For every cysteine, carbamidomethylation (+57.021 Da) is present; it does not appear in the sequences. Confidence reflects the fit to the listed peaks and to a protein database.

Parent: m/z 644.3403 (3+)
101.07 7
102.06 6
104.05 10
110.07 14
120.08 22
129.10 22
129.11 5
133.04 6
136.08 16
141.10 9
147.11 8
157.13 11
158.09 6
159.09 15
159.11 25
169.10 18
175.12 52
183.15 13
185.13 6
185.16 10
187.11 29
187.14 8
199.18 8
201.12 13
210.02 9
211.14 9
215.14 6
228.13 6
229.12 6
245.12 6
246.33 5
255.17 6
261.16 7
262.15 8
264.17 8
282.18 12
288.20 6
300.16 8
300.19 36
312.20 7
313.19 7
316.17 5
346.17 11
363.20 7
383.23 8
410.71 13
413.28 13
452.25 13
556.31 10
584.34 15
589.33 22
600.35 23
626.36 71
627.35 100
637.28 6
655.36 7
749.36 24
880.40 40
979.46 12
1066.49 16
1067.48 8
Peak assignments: 102.06 [imm. E]; 104.05 [imm. M]; 129.11 [imm. R]; 133.04 [imm. C(cam)]; 158.09 [y1-17]; 159.11 [a2]; 169.10 [b2-18]; 175.12 [y1]; 187.11 [b2]; 228.13 [int IGG]; 282.18 [b3-18]; 288.20 [y2]; 300.19 [b3]; 413.28 [b4]; 589.33 [y5]; 749.36 [y6]; 880.40 [y7]; 979.46 [y8]; 1066.49 [y9]
Suggested sequence: SVLIIGGGPASVMCAETLR (99%)
Monoisotopic mass: 1930.0016 Da
Cleavages seen: 10 of 18
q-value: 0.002
Protein: Rieske domain-containing protein (DPMN_006726, A0A9D4RV85)
Residues whose order the peaks leave open: S1-V2, I5-A10, A15-T17

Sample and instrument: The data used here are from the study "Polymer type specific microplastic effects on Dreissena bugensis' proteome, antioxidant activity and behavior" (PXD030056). Sample species: Dreissena rostriformis bugensis. Conditions of this sample: material: digestive gland. The protease used was trypsin. Acquired on Q Exactive HF-X.